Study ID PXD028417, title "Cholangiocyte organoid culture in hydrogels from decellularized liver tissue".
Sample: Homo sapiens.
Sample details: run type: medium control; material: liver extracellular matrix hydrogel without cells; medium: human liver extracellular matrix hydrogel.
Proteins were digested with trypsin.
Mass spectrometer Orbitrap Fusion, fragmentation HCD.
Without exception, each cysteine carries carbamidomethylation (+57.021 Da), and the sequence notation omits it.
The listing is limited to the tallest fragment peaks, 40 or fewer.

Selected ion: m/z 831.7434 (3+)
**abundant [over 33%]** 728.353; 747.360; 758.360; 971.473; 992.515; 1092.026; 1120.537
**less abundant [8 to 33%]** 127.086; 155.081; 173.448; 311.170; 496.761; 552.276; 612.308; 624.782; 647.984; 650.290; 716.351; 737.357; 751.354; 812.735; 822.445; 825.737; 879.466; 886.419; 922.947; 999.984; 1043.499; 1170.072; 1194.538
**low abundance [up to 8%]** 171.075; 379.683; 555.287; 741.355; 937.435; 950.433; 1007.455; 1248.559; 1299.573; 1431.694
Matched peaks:
555.287 → y5
612.308 → y6
822.445 → y8
879.466 → y9
992.515 → y10
496.761 → y10++
1431.694 → y15
716.351 → y15++
922.947 → y19++
971.473 → y20++
999.984 → y21++
1043.499 → y22++
1092.026 → y23++
1120.537 → y24++
747.360 → y24+++
1170.072 → y25++
812.735 → y26+++
155.081 → b2
311.170 → b4
552.276 → b7
751.354 → b17++
127.086 → a2
825.737 → precursor-H2O+++
171.075 → int. P(ox)G
Candidates, best first:
1) GPVGPSGPP(ox)GKDGTSGHP(ox)GPIGP(ox)P(ox)GPR (0.35)
2) GPVGPSGPP(ox)GKDGTSGHP(ox)GPIGPP(ox)GP(ox)R (0.35)
3) something unlisted (0.30)
Positional isomers that this scan does not fully resolve.
Neutral mass: 2492.208 Da